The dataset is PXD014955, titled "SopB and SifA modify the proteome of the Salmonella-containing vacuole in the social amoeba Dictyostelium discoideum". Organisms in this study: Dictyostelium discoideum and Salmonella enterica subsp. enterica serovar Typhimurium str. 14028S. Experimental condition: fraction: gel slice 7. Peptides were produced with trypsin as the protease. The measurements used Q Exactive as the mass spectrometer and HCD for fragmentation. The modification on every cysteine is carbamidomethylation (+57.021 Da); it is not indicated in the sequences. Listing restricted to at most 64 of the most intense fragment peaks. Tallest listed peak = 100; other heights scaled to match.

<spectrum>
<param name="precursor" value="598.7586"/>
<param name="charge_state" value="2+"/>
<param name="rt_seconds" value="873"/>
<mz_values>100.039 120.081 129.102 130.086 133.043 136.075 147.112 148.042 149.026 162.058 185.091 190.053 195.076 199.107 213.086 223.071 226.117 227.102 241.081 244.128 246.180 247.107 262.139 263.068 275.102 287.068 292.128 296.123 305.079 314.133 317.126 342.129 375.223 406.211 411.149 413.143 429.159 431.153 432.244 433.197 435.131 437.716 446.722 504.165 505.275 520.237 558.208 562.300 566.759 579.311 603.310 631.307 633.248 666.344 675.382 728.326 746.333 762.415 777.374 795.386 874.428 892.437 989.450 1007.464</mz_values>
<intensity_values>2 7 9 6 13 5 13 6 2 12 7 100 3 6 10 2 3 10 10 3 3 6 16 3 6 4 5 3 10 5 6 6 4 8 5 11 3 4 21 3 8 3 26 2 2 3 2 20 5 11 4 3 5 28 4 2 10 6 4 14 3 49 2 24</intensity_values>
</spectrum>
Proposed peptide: [+42.0106]-M[+15.9949]DPESFGLDK
Match probability: 99%
Formula: C51H77N11O20S
Calculated monoisotopic mass: 1195.5067 Da
Precursor error: -3.4 ppm
Matched intensity: 74%
Observed mass: 1195.503 Da
Order taken from the database: none
Assigned peaks: 120.081 (imm(F)) | 129.102 (y1-H2O+) | 130.086 (y1-NH3+) | 147.112 (y1+) | 162.058 (a1+) | 185.091 (internal DP-CO) | 190.053 (b1+) | 199.107 (internal PE-CO) | 213.086 (internal DP) | 227.102 (internal PE) | 241.081 (b2-CH4SO+) | 244.128 (y2-H2O+) | 262.139 (y2+) | 287.068 (b2-H2O+) | 292.128 (internal SFG) | 296.123 (internal PES-H2O) | 305.079 (b2+) | 314.133 (internal PES) | 342.129 (internal DPE) | 375.223 (y3+) | 429.159 (internal DPES) | 432.244 (y4+) | 437.716 (y8-H2O++) | 446.722 (y8++) | 566.759 (precursor-CH4SO++) | 579.311 (y5+) | 631.307 (internal PESFGL) | 666.344 (y6+) | 777.374 (y7-H2O+) | 795.386 (y7+) | 874.428 (y8-H2O+) | 892.437 (y8+) | 989.450 (y9-H2O+) | 1007.464 (y9+)